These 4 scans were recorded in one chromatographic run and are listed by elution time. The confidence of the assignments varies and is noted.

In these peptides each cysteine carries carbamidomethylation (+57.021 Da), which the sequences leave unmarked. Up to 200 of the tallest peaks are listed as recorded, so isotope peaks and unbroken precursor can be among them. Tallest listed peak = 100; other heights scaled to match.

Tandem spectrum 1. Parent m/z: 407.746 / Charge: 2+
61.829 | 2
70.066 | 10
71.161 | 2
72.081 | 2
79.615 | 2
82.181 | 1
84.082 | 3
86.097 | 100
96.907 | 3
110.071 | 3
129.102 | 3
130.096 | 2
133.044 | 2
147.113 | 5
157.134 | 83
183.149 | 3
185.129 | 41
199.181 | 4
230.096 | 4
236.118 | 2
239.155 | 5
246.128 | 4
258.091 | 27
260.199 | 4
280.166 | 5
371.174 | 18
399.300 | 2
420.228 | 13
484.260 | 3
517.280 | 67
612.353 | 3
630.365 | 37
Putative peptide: AIIPCIK 50%; else AILPCIK 50%
Ion assignments under the best match: 147.113 y1, 260.199 y2, 420.228 y3, 517.280 y4, 630.365 y5, 185.129 b2, 129.102 y1-H2O, 157.134 a2, 230.096 int(PC-CO), 258.091 int(PC), 371.174 int(IPC), 484.260 int(IIPC), 70.066 immonium P, 84.082 immonium K-NH3, 86.097 immonium L/I, 133.044 immonium C(cam)

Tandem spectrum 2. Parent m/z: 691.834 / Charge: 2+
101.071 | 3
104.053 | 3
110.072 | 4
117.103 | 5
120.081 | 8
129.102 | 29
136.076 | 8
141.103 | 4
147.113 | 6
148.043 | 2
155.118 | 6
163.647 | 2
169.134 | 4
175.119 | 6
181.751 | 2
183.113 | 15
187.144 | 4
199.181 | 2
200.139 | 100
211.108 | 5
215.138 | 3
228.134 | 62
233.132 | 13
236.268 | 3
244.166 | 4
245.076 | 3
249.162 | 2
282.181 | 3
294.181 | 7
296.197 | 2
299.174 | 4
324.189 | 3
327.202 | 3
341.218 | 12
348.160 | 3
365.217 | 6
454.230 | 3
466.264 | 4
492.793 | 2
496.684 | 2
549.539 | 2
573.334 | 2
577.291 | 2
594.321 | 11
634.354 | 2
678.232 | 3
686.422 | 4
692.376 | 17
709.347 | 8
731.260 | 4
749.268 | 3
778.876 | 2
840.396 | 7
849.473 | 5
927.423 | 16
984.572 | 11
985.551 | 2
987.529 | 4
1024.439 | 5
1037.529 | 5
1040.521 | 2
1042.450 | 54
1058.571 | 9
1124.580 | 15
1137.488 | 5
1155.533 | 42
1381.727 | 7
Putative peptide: NLIDSMDQTAFK 99%
PTMs: none
Monoisotopic mass: 1381.6548 Da
Bonds covered: 10 of 11
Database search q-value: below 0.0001
Protein match: Protein kinase C delta type (Prkcd, P09215)
Taxon: Rattus norvegicus
Ion assignments: 147.113 y1, 294.181 y2, 365.217 y3, 466.264 y4, 594.321 y5, 709.347 y6, 840.396 y7, 927.423 y8, 1042.450 y9, 1155.533 y10, 228.134 b2, 341.218 b3, 129.102 y1-H2O, 577.291 y5-NH3, 1024.439 y9-H2O, 211.108 b2-NH3, 324.189 b3-NH3, 200.139 a2, 101.071 immonium Q, 104.053 immonium M, 120.081 immonium F

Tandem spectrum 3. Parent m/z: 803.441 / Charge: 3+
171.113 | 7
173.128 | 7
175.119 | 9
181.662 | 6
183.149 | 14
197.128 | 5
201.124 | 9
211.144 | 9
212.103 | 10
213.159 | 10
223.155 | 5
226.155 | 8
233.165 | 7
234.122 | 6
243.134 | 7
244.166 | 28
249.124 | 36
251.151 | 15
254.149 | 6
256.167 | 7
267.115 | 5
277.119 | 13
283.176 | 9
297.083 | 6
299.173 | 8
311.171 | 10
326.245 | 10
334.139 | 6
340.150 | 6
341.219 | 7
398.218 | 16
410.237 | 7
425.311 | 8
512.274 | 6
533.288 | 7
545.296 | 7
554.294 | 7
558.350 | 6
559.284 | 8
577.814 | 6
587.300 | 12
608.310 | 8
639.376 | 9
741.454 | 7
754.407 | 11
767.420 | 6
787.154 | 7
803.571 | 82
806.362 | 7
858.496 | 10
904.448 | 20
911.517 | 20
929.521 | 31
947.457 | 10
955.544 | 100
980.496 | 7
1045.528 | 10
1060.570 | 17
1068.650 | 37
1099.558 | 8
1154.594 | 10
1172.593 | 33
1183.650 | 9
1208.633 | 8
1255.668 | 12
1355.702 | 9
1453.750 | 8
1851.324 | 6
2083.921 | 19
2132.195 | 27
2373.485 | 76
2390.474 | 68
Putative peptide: FEGPGVSLKGPGVDLPSVDLSLPK 90%
PTMs: none
Monoisotopic mass: 2407.2999 Da
Bonds covered: 8 of 23
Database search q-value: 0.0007
Protein match: AHNAK nucleoprotein (Ahnak, A0ABK0LFP9)
Taxon: Rattus norvegicus
Ion assignments: 244.166 y2, 858.496 y8, 955.544 y9, 1068.650 y10, 1183.650 y11, 911.517 y18++, 2132.195 y22, 277.119 b2, 334.139 b3, 1453.750 b15, 226.155 y2-H2O, 1208.633 b13-NH3, 249.124 a2, 212.103 int(GPG), 254.149 int(PGV), 283.176 int(KGP), 311.171 int(GPGV), 512.274 int(PSVDL)

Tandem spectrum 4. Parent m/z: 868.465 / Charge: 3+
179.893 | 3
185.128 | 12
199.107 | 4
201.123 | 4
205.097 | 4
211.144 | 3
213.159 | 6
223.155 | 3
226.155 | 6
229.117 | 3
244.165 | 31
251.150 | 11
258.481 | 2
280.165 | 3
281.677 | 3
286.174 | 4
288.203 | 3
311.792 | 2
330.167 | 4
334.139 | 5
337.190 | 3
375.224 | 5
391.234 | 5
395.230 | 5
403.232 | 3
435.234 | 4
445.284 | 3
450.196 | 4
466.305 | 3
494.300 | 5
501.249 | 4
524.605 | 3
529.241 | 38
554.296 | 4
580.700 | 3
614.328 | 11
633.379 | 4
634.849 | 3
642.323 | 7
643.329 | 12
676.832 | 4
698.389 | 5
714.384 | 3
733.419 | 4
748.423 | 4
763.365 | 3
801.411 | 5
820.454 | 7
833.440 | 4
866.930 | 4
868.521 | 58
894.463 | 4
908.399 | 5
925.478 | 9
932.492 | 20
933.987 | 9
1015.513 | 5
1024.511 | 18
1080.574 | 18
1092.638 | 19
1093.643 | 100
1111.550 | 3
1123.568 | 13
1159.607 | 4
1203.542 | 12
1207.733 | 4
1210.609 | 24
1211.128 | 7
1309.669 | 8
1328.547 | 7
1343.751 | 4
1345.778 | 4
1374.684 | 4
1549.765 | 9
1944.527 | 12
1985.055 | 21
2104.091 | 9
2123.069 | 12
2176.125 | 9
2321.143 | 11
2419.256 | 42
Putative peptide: AIPSLHGPLMVLNHVVQQDYFPK 90%
PTMs: none
Monoisotopic mass: 2602.3730 Da
Bonds covered: 8 of 22
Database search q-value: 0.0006
Protein match: Ran GTPase-activating protein 1 (Rangap1, A0A0G2K5R3)
Taxon: Rattus norvegicus
Ion assignments: 244.165 y2, 391.234 y3, 554.296 y4, 1024.511 y8, 1123.568 y9, 1374.684 y11, 2419.256 y21, 185.128 b2, 1343.751 b13, 226.155 y2-H2O, 2104.091 y18-H2O, 435.234 int(PSLH)

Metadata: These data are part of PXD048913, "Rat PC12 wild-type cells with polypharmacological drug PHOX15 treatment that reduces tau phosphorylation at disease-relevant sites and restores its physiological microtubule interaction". Material from Rattus norvegicus was analysed. NGF-differentiated PC12 cells were lysed in 8 M urea, reduced, alkylated and digested with trypsin/Lys-C; phosphopeptides were enriched with TiO2. Nano-LC on a PepMap C18 column, 180 min gradient, Q Exactive, label-free quantification. Digestion: trypsin. Instrument of acquisition: Q Exactive.